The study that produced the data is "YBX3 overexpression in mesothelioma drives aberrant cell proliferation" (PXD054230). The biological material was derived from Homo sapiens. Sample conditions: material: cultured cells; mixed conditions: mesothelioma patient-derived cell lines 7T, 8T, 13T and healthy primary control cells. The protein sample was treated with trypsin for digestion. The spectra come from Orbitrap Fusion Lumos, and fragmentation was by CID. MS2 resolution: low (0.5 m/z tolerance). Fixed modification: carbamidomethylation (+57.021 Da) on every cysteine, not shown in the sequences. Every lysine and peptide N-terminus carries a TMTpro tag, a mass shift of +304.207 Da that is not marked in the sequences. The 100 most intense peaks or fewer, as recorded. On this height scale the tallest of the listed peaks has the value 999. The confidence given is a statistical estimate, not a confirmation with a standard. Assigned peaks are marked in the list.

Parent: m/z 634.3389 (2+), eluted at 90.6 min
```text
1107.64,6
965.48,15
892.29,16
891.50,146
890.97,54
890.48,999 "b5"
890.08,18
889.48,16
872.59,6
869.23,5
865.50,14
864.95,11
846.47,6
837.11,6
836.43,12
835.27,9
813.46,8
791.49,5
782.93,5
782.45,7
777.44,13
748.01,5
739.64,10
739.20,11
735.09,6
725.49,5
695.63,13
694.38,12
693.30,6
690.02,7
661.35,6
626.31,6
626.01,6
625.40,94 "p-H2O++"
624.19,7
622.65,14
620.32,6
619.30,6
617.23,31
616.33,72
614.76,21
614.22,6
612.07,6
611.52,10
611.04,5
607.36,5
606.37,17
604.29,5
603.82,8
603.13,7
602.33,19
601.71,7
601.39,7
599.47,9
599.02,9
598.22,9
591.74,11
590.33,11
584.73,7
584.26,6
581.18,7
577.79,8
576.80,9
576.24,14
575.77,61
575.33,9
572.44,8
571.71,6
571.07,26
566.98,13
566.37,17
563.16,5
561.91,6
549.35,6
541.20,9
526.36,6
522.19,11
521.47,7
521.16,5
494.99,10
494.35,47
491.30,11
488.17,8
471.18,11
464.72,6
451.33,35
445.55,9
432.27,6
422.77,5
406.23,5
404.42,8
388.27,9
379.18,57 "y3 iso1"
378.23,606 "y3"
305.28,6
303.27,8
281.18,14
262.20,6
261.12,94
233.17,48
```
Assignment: DIEDIPYV [high]
Chemical formula: C52[13C]7H91N9[15N]2O19 | Monoisotopic mass: 1266.6668 Da | Explained intensity: 56% | Bonds covered: 1 of 7 | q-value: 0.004 | Protein: Transcription elongation factor A protein-like 4 (TCEAL4, Q96EI5) | Protein positions: 208-215 | Species: Homo sapiens | Observed mass: 1266.663 Da